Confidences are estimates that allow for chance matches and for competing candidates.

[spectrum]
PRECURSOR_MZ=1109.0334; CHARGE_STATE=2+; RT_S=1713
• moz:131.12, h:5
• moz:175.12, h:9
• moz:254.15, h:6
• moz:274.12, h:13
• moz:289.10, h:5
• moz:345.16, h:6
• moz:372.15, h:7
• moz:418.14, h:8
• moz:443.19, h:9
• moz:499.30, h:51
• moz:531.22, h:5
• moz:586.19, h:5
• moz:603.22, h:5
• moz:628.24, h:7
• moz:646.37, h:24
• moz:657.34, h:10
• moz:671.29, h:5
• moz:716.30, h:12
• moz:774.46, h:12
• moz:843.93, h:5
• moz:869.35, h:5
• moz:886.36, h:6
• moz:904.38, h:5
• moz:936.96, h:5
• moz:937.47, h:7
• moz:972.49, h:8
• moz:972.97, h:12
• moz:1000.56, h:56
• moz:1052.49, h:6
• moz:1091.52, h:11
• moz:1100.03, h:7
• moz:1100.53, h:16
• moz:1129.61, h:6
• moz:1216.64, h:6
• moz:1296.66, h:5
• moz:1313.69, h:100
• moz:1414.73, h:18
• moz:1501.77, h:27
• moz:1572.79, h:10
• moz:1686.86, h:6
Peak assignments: 175.12 (y1 +R), 499.30 (y4 +PQV), 646.37 (y5 +F), 774.46 (y6 +K), 1000.56 (y8 +PE), 1129.61 (y9 +E), 1216.64 (y10 +S), 1313.69 (y11 +P), 657.34 (y11 2+), 1414.73 (y12 +T), 1501.77 (y13 +S), 1572.79 (y14 +A), 1686.86 (y15 +N), 843.93 (y15 2+), 936.96 (y17 2+ +GE), 1052.49 (y19 2+ +C(cam)A), 274.12 (b2 +LC(cam)), 345.16 (b3 +A), 531.22 (b5 +GE), 716.30 (b7 +NA), 904.38 (b9 +ST), 1296.66 (y11-NH3), 628.24 (b6-NH3), 886.36 (b9-H2O), 1100.03 (precursor-H2O 2+), 1100.53 (precursor-NH3 2+), 289.10 (internal-C(cam)AG), 372.15 (internal-AGEN), 418.14 (internal-C(cam)AGE)
Top candidate: LC(cam)AGENASTPSEPEKFPQVR
Conf.: high
Matched intensity: 85%
Backbone bonds with an ion: 15 of 19
Precursor neutral mass: 2216.052 Da
Residues whose order the peaks leave open: G4-E5, P13-E14, P17-V19

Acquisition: Tandem mass spectra were obtained by HCD. These are synthetic peptides, not a digest.